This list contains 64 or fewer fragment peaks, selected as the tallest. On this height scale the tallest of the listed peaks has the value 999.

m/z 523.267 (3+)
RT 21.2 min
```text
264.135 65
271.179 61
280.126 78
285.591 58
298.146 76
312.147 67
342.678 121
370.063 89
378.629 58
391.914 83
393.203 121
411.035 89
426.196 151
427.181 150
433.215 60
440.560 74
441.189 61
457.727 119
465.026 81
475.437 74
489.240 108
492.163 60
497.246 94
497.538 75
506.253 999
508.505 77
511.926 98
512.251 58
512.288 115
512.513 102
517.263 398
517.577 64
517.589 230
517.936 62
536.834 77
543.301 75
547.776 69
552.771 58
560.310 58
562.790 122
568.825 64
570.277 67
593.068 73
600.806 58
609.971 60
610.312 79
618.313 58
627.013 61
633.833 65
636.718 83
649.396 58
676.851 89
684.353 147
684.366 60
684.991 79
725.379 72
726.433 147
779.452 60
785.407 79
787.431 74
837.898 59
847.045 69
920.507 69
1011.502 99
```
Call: QSVELPETHQMLR, 99%
Share of listed intensity explained: 45%; Cleavages seen: 6 of 12; Species: Mus musculus; Order not fixed by the main ion series: Q1-S2, V3-E4, H9-R13
Peak identities:
m/z 271.179: y2-NH3
m/z 342.678: y5++
m/z 393.203: y6++
m/z 426.196: b4-H2O
m/z 427.181: b4-NH3
m/z 457.727: y7++
m/z 497.246: y8-H2O++
m/z 506.253: y8++
m/z 517.263: parent-H2O+++
m/z 517.589: parent-NH3+++
m/z 562.790: y9++
m/z 618.313: y10-H2O++
m/z 676.851: y11++
m/z 684.366: y5
m/z 785.407: y6
m/z 1011.502: y8

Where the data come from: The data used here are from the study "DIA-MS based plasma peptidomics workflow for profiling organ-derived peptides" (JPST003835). Species sampled: Mus musculus. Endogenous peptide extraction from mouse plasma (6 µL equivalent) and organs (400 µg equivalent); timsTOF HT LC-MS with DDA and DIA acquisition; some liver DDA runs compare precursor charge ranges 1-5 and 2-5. Sample conditions: material: kidney; extract: endogenous peptide extract. Protease treatment was omitted before the peptides were measured. The mass spectrometer used for acquisition was timsTOF HT.